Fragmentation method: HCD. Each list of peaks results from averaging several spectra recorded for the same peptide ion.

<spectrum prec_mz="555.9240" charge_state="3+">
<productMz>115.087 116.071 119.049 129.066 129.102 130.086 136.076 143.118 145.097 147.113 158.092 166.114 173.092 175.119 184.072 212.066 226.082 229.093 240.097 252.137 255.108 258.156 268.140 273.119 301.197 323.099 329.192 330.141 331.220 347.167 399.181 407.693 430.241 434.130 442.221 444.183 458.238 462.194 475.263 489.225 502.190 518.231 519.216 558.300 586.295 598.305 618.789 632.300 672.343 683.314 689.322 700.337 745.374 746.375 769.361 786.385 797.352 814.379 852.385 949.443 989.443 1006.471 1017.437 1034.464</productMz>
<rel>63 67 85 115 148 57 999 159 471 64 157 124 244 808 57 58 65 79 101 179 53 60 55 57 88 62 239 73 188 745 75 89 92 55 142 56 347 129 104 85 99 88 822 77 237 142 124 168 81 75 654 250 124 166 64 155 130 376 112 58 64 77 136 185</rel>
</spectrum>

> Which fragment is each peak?
y1: 175.119
y3: 347.167
y4: 462.194
y5: 519.216
y6: 632.300
y7: 689.322
y8: 852.385
b2: 258.156
b3: 329.192
b4: 458.238
b5: 586.295
b6: 700.337
b7: 814.379
b7^2: 407.693
b8^2: 489.225
b9: 1034.464
y1-NH3: 158.092
y2-NH3: 273.119
y3-NH3: 330.141
y4-H2O: 444.183
y5-NH3: 502.190
b6-NH3: 683.314
b7-NH3: 797.352
b7-NH3^2: 399.181
b9-NH3: 1017.437
a3: 301.197
a4: 430.241
a5: 558.300
a6: 672.343
a7: 786.385
a9: 1006.471
internal TA-CO: 145.097
internal TA: 173.092
internal NN: 229.093
imm(Y): 136.076

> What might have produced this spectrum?
* RTAEQNNYGIGN[+0.9840]GDR (high)

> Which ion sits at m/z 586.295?
It is b5 at m/z 586.295: the first 5 residues (RTAEQ), charge 1+.

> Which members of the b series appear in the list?
b2, b3, b4, b5, b6, b7, b8 and b9.